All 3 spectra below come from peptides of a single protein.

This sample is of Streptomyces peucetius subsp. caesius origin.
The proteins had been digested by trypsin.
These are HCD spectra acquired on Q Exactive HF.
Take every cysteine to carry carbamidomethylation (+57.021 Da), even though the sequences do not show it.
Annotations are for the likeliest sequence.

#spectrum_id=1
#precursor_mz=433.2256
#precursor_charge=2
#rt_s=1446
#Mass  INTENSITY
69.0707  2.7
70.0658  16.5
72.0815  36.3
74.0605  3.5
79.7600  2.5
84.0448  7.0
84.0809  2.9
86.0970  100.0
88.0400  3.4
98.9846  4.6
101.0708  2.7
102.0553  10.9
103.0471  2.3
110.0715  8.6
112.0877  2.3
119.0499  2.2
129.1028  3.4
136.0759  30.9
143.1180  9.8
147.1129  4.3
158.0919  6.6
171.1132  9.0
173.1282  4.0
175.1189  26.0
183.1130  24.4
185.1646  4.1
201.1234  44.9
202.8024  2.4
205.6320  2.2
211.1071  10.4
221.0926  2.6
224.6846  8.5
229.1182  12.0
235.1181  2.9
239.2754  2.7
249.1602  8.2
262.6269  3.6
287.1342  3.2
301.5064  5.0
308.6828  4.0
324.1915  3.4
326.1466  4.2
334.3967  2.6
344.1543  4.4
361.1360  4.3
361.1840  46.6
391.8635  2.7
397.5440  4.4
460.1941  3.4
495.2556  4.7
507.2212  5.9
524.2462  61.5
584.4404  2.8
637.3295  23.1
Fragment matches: imm. V at 72.0815; imm. E-H2O at 84.0448; imm. L/I at 86.0970; a1 at 102.0553; imm. R-NH3 at 112.0877; imm. Y at 136.0759; y1-NH3 at 158.0919; y1 at 175.1189; a2 at 201.1234; b2-H2O at 211.1071; YG internal at 221.0926; b2 at 229.1182; y4^2 at 262.6269; y2-NH3 at 287.1342; b3-H2O at 324.1915; y3-NH3 at 344.1543; y3 at 361.1840; y4-NH3 at 507.2212; y4 at 524.2462; y5 at 637.3295
Proposed peptide: EVIYGER
Probability: 0.95
Alternative assignments: none

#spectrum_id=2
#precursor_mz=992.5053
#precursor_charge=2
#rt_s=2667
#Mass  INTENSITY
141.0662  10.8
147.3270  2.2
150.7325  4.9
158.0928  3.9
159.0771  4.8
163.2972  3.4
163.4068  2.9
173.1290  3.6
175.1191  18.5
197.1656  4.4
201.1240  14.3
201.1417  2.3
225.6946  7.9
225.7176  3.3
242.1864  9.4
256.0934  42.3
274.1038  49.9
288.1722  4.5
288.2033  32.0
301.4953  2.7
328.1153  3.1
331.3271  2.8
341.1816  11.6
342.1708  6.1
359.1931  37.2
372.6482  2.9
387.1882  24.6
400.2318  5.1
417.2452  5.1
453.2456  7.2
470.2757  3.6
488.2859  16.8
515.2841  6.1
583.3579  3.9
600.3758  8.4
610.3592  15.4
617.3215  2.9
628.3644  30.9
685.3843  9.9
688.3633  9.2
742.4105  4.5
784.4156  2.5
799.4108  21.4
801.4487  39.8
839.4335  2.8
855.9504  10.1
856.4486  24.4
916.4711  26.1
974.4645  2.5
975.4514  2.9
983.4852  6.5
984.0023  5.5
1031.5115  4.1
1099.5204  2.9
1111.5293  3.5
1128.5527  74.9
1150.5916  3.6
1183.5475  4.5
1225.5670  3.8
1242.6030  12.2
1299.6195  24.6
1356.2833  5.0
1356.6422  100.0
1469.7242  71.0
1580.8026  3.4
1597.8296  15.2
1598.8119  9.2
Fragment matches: b2-H2O at 141.0662; y1-NH3 at 158.0928; b2 at 159.0771; y1 at 175.1191; IK internal at 242.1864; b3-H2O at 256.0934; b3 at 274.1038; y2 at 288.2033; PDD internal at 328.1153; a4 at 359.1931; b4 at 387.1882; y3 at 417.2452; y4-H2O at 470.2757; y4 at 488.2859; b5 at 515.2841; a6 at 600.3758; b6-H2O at 610.3592; y5 at 617.3215; b6 at 628.3644; b7 at 685.3843; y6 at 688.3633; b8 at 742.4105; y7-NH3 at 784.4156; y15^2 at 799.4108; y7 at 801.4487; b9-NH3 at 839.4335; y16^2 at 855.9504; b9 at 856.4486; y8 at 916.4711; precursor-H2O^2 at 983.4852; precursor-NH3^2 at 984.0023; y9 at 1031.5115; y10-NH3 at 1111.5293; y10 at 1128.5527; b12 at 1183.5475; y11-NH3 at 1225.5670; y11 at 1242.6030; y12 at 1299.6195; y13 at 1356.6422; y14 at 1469.7242; y15-NH3 at 1580.8026; y15 at 1597.8296
Proposed peptide: GTDIKLGGNPDDLAEAELR
Probability: 0.99
Alternative assignments: none

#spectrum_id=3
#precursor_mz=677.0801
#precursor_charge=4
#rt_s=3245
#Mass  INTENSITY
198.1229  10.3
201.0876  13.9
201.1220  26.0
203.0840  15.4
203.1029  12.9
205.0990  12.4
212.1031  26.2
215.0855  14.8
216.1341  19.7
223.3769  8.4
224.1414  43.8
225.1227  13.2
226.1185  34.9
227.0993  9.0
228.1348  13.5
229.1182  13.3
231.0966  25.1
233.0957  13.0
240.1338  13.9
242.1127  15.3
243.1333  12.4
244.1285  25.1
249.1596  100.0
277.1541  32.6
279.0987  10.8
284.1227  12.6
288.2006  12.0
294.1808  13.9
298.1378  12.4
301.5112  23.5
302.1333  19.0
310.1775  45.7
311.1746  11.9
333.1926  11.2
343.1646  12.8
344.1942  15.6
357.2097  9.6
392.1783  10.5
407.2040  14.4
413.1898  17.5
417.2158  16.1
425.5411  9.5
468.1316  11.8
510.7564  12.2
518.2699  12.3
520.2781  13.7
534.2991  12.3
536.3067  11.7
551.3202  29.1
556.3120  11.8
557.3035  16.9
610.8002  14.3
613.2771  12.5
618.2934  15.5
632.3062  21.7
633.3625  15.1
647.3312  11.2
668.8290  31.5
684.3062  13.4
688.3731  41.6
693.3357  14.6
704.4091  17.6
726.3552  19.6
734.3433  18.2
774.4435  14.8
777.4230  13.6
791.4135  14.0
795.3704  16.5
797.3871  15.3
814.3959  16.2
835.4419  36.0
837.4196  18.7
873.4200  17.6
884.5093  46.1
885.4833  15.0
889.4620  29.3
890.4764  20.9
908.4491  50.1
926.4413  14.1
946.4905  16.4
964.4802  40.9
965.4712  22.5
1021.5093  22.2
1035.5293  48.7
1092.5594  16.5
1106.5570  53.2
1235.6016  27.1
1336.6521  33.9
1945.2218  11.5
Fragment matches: a2 at 249.1596; b2 at 277.1541; TEA-H2O internal at 284.1227; TEA internal at 302.1333; y2 at 310.1775; DKL internal at 357.2097; b3 at 392.1783; FHQ internal at 413.1898; y8^2 at 518.2699; b4 at 520.2781; y4-NH3 at 534.2991; y4 at 551.3202; b12-H2O^2 at 610.8002; b5 at 633.3625; y11^2 at 668.8290; y5 at 688.3731; y12^2 at 734.3433; b7 at 777.4230; y6 at 835.4419; b8 at 908.4491; y7-H2O at 946.4905; y7 at 964.4802; y8 at 1035.5293; y9 at 1106.5570; y10 at 1235.6016; y11 at 1336.6521
Proposed peptide: LYDKLSGMTGTAMTEAAEFHQIYK
Probability: 0.99
Alternative assignments: none

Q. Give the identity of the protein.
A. Protein translocase subunit SecA (secA, A0ABY6I8V9).

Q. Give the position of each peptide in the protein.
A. LYDKLSGMTGTAMTEAAEFHQIYK (375-398), GTDIKLGGNPDDLAEAELR (502-520), EVIYGER (664-670).

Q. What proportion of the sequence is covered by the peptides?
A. 50 of 938 residues (5%).